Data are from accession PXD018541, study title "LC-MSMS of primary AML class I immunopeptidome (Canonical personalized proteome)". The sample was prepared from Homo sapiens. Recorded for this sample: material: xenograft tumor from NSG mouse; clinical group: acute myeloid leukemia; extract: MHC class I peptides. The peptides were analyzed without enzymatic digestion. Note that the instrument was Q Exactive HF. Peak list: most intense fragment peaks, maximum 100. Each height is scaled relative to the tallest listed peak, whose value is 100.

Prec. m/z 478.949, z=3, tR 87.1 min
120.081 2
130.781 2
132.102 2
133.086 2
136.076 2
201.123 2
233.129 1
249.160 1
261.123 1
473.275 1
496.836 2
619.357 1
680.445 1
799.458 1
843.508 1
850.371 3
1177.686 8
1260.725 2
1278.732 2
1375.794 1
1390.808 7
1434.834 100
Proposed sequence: TRFTLPRFLQR
Confidence: probable
PTMs: none
Intensity explained: 79%
Backbone bonds with an ion: 3 of 10
Source protein: Protein GAPT (GAPT, Q8N292)
Protein positions: 39-49
Observed mass: 1433.825 Da
Fragment assignments:
120.08  imm F
473.28  parent-NH3 3+
619.36  b5
799.46  y6-NH3
1177.69  y9
1260.73  b10
1434.83  parent